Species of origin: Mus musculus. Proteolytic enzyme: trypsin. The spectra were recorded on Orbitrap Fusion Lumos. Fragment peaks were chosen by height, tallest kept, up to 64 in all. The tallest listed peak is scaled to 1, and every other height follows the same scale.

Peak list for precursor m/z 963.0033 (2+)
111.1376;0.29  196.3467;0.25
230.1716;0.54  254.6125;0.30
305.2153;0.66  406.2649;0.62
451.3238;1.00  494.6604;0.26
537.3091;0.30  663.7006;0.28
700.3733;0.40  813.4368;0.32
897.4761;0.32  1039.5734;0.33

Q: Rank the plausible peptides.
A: [TMTpro]-TMYWTDSGLDK[TMTpro] - 99%

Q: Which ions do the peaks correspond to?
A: {"305.2153": "intact tag", "406.2649": "b1+", "451.3238": "y1+", "537.3091": "b2+", "700.3733": "b3+", "1039.5734": "y7+"}

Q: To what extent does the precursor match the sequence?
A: The m/z calculates to 963.0021, so the error is +1.2 ppm.

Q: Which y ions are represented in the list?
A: y1 and y7.

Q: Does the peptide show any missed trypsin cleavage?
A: No.

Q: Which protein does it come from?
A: Nidogen-2 (Nid2, O88322), residues 1227 to 1237 (shared; other genes: 1).